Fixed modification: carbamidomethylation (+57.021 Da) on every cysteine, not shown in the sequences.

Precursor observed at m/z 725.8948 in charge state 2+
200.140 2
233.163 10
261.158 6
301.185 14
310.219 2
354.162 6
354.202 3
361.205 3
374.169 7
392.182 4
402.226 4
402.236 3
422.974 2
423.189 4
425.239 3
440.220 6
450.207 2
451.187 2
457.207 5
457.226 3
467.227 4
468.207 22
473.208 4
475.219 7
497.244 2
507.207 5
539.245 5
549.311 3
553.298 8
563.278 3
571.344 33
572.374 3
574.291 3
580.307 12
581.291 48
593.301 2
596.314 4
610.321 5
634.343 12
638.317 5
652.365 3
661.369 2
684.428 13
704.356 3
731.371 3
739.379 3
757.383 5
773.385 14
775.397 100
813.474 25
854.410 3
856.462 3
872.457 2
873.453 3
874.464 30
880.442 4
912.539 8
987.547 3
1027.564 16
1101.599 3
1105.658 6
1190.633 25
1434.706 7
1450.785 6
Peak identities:
* 361.205 = y3 +VDK
* 571.344 = y5 +PI
* 684.428 = y6 +L
* 813.474 = y7 +E
* 912.539 = y8 +V
* 1027.564 = y9 +D
* 1190.633 = y10 +Y
* 652.365 = y11++ +L
* 261.158 = b2 +FL
* 539.245 = b4 +YD
* 638.317 = b5 +V
* 880.442 = b7 +EL
* 233.163 = a2
* 610.321 = a5
* 1450.785 = prec
* 392.182 = int(LYD)
* 425.239 = int(PIVD)
* 457.226 = int(DVEL)
* 507.207 = int(YDVE)
Sequence: FLYDVELPIVDK (0.99)
Modifications: none | Formula: C70H107N13O20 | Calculated monoisotopic mass: 1449.7755 Da | Mass error: -0.3 ppm | Measured neutral mass: 1449.775 Da | Stretches of unproven order: P8-I9, V10-K12

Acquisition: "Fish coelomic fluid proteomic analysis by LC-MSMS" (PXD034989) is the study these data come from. Enzyme: trypsin. Data acquired on timsTOF Pro.